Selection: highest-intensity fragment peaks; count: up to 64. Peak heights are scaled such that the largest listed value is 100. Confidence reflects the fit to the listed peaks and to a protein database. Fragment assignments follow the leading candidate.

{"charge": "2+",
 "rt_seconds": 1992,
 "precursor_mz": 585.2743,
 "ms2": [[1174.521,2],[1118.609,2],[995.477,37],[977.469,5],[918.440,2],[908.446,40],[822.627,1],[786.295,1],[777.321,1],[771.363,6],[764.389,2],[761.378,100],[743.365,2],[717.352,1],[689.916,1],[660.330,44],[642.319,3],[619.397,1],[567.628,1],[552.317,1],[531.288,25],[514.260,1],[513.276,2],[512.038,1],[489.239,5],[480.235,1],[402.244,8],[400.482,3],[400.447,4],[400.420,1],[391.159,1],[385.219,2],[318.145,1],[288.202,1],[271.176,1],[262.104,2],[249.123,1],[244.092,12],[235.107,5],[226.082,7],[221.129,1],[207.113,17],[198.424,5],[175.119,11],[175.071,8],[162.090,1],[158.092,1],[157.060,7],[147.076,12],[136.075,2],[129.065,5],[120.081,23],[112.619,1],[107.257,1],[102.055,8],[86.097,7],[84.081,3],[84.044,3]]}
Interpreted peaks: y(1) +R = 175.12 | y(2) +L = 288.20 | y(3) +N = 402.24 | y(4) +E = 531.29 | y(5) +E = 660.33 | y(6) +T = 761.38 | y(7) +F = 908.45 | y(8) +S = 995.48 | b(2) +SS = 175.07 | b(3) +S = 262.10 | y(1)-NH3 = 158.09 | y(2)-NH3 = 271.18 | y(3)-NH3 = 385.22 | y(4)-H2O = 513.28 | y(4)-NH3 = 514.26 | y(5)-H2O = 642.32 | y(6)-H2O = 743.37 | y(8)-H2O = 977.47 | y(8)-H2O++ = 489.24 | b(2)-H2O = 157.06 | b(3)-H2O = 244.09 | b(4)-H2O = 391.16 | a(2) = 147.08 | int SF-CO = 207.11 | int FT-CO = 221.13 | int SF = 235.11 | int FT = 249.12 | imm E-H2O = 84.04 | imm L/I = 86.10 | imm E = 102.06 | imm F = 120.08
Peptide call: SSSFTEENLR
Posterior probability: 0.99
Modified residues: none | Theoretical neutral mass: 1168.5360 Da | Error: -1.7 ppm | Share of listed intensity explained: 87% | Bonds covered: 8 of 9 | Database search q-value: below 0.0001 | Precursor neutral mass: 1168.534 Da | Stretches of unproven order: none

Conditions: Sample origin: Schistosoma mansoni. Sample conditions: material: esophageal fragment of adult worm; time: adult, 45 days after mouse infection. Digestion was done with trypsin. Spectra from Q Exactive HF.